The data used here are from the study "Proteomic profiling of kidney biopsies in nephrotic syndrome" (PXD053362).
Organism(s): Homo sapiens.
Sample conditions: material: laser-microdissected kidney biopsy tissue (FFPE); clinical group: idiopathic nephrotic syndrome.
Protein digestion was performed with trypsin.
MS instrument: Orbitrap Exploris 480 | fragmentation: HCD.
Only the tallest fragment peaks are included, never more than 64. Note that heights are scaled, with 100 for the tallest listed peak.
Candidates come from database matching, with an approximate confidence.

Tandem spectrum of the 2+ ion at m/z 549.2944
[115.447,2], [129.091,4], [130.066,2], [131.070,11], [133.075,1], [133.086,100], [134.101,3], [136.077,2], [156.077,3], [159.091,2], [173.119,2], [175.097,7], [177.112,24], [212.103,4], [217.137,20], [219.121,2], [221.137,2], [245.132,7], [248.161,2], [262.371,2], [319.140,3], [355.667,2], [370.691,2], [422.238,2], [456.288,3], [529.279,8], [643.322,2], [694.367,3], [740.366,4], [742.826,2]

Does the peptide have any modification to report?
No modification to report.

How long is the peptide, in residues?
The peptide has 9 residues.

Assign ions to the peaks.
y_1 at 156.077 | y_2 at 319.140 | y_4 at 529.279 | y_5 at 643.322 | y_6 at 740.366 | y_6 2+ at 370.691 | b_2 at 245.132 | a_2 at 217.137 | int LPNP at 422.238 | immonium Y at 136.077

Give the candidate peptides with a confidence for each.
1) MILPNPLYH, high, 99%

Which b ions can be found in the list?
b2.

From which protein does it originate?
Medium-chain acyl-CoA ligase ACSF2, mitochondrial (ACSF2, Q96CM8), residues 303 to 311.

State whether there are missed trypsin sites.
None were missed.